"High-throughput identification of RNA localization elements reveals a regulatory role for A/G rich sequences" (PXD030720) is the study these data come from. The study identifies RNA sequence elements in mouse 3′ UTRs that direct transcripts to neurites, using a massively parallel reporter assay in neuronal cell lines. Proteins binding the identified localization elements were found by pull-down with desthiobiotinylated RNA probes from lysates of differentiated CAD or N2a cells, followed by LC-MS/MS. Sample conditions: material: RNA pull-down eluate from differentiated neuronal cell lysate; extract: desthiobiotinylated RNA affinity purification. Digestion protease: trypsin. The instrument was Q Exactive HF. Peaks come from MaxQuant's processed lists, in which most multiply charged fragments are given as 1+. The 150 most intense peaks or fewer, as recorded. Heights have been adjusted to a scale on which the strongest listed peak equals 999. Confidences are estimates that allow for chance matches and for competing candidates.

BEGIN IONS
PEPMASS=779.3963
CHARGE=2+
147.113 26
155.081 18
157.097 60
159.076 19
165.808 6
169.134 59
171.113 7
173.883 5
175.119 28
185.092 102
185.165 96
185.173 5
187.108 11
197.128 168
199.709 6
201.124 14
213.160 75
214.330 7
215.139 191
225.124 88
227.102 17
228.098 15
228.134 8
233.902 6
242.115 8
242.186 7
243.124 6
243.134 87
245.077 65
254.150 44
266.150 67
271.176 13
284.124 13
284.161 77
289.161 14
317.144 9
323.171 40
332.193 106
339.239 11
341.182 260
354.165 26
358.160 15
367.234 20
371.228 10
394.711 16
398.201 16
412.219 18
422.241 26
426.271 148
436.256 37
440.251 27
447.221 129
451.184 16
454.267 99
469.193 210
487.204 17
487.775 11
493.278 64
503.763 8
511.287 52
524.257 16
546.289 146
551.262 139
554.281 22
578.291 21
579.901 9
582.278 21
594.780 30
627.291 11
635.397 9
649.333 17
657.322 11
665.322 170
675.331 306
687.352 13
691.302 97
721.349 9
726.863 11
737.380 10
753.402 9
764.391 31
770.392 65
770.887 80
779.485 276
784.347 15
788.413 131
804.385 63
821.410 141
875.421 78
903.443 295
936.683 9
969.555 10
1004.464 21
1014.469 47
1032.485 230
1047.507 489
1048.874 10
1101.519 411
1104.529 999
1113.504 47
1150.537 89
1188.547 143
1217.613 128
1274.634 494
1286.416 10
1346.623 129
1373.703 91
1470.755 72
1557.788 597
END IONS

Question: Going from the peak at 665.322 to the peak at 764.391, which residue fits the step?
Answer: Subtraction gives 99.069, which matches the residue mass of valine (V) (99.068).

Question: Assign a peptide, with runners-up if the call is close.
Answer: {"SPVGLGPEGVSSASSAR": "very high"}

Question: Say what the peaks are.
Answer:
155.08 internal GP
157.10 a2
159.08 internal SA
169.13 internal PV-CO
171.11 internal GL
175.12 y1
185.09 b2
187.11 internal VS
197.13 internal PV
227.10 internal PE
228.13 internal GLG
254.15 internal PVG
266.15 b3-H2O
284.12 internal GPE
284.16 b3
317.14 internal ASSA
323.17 b4-H2O
341.18 b4
367.23 internal PVGL
426.27 a5
436.26 b5-H2O
454.27 b5
493.28 b6-H2O
511.29 b6
524.26 y11^2+
578.29 y6
665.32 y7
687.35 y15^2+
737.38 b8
764.39 y8
770.39 precursor-H2O^2+
770.89 precursor-NH3^2+
804.39 y9-NH3
821.41 y9
1047.51 y11
1104.53 y12
1217.61 y13
1274.63 y14
1373.70 y15
1470.76 y16
1557.79 precursor

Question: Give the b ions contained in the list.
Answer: b2, b3, b4, b5, b6 and b8.

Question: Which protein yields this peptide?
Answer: Cyclin-T2 (Ccnt2, Q7TQK0), residues 596 to 612.